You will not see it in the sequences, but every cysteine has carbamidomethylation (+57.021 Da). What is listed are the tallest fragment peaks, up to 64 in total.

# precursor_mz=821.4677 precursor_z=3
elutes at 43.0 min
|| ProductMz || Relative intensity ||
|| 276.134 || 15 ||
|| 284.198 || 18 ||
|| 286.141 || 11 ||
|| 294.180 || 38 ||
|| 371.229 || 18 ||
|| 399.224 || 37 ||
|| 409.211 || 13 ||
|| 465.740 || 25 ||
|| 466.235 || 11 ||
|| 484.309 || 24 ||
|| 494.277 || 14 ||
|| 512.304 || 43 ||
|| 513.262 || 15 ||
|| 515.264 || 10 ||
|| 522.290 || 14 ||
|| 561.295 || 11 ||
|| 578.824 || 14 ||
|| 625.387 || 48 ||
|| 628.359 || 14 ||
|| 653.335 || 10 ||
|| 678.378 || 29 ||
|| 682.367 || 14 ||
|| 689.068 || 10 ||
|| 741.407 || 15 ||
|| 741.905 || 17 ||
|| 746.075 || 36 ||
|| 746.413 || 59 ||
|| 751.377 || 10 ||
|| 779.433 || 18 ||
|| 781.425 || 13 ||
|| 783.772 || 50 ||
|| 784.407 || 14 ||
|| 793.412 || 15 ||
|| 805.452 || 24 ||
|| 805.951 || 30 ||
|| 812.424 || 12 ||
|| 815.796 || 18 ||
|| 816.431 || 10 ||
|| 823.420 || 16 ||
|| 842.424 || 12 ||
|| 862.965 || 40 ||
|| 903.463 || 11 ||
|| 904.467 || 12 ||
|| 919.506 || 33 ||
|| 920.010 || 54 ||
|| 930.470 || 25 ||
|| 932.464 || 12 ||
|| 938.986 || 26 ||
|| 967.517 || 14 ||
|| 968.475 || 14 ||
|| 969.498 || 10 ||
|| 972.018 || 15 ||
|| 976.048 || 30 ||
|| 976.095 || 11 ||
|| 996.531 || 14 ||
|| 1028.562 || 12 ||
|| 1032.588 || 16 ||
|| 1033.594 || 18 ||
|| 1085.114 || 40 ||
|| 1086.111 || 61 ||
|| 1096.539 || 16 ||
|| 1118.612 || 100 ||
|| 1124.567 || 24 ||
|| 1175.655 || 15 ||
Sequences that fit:
* ILGDLILDKPEVLIHDGVLDFK (0.99)
Elemental formula: C115H188N26O33
Share of listed intensity explained: 65%
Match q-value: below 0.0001
Fragment matches:
ion	m/z
b(3)	284.198
internal LGD	286.141
y(2)	294.180
a(4)	371.229
b(4)	399.224
y(3)	409.211
y(8)++	465.740
b(5)	512.304
y(4)	522.290
y(10)++	578.824
b(6)	625.387
y(11)++	628.359
y(6)	678.378
y(13)++	741.407
y(13)++ iso1	741.905
y(20)+++	746.075
y(20)+++ iso1	746.413
y(21)+++	783.772
y(7)	793.412
y(14)++	805.452
y(14)++ iso1	805.951
prec-NH3+++	815.796
y(15)++	862.965
y(16)++	919.506
y(16)++ iso1	920.010
y(8)	930.470
y(17)-NH3++	967.517
y(17)++	976.048
y(18)++	1032.588
b(20)++	1085.114
y(20)++	1118.612

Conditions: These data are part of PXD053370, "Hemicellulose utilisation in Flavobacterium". Species sampled: Flavobacterium sp. F52. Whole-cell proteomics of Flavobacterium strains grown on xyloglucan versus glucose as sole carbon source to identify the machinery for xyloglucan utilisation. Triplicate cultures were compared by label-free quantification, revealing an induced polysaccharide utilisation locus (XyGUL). Sample conditions: strain: DSM2064 (UW101); material: whole cells; medium: minimal A medium with xyloglucan. Enzyme: trypsin. MS/MS acquired on Orbitrap Fusion.